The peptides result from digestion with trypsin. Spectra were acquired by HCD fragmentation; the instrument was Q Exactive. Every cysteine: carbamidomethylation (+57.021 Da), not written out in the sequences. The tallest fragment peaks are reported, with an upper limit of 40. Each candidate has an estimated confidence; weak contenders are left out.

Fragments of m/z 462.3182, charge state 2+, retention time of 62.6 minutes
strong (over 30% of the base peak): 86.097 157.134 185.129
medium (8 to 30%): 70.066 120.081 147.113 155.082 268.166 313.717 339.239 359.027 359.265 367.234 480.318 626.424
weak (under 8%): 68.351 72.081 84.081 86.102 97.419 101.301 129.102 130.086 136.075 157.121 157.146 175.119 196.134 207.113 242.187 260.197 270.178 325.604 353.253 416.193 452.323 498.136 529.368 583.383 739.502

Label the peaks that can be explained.
P immonium (70.066) | V immonium (72.081) | K-NH3 immonium (84.081) | L/I immonium (86.097) | y1-H2O+ (129.102) | y1-NH3+ (130.086) | y1+ (147.113) | int(PG) (155.082) | a2+ (157.134) | b2+ (185.129) | y2-H2O+ (242.187) | y2+ (260.197) | int(LPG) (268.166) | y6++ (313.717) | y3+ (359.265) | int(PGIV) (367.234) | int(PGIVL) (480.318) | y5+ (529.368) | y6+ (626.424) | y7+ (739.502)

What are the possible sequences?
AILPGIVLK - very strong, 99%

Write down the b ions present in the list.
b2.